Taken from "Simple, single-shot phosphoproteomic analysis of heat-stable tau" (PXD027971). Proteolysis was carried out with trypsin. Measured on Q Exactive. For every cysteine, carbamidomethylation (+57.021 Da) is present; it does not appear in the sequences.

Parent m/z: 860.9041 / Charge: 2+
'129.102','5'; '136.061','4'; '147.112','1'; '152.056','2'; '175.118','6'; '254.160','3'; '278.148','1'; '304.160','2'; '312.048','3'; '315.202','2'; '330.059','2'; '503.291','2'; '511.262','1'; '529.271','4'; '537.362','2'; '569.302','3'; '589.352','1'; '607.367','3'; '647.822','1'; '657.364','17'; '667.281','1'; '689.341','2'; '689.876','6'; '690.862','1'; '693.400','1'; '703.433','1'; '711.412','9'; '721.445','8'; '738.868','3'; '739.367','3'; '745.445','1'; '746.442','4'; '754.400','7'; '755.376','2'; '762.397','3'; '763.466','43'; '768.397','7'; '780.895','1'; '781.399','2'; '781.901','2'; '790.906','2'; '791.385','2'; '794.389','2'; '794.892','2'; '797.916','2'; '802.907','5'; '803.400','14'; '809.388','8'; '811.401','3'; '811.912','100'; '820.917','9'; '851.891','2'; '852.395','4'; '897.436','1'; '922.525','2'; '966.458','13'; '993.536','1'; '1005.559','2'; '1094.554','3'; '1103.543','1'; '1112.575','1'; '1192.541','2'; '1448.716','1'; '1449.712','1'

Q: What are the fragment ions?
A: 175.118 = y1, 254.160 = internal-RP, 304.160 = y2, 511.262 = b4-18, 529.271 = b4, 657.364 = y5, 689.876 = y12-98^2, 738.868 = y12^2, 739.367 = y12^2+i, 754.400 = y13-98^2, 755.376 = b6, 794.389 = y13-18^2, 794.892 = y13-17^2, 803.400 = y13^2, 809.388 = b7-17, 811.912 = p-98^2, 851.891 = p-18^2, 852.395 = p-17^2, 897.436 = b8, 966.458 = y8, 1094.554 = y10-98, 1192.541 = y10, 1448.716 = b13-98, 1449.712 = b13-98+i

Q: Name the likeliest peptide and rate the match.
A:
* DEKRPEAAS[+79.9663]PQKER, 99%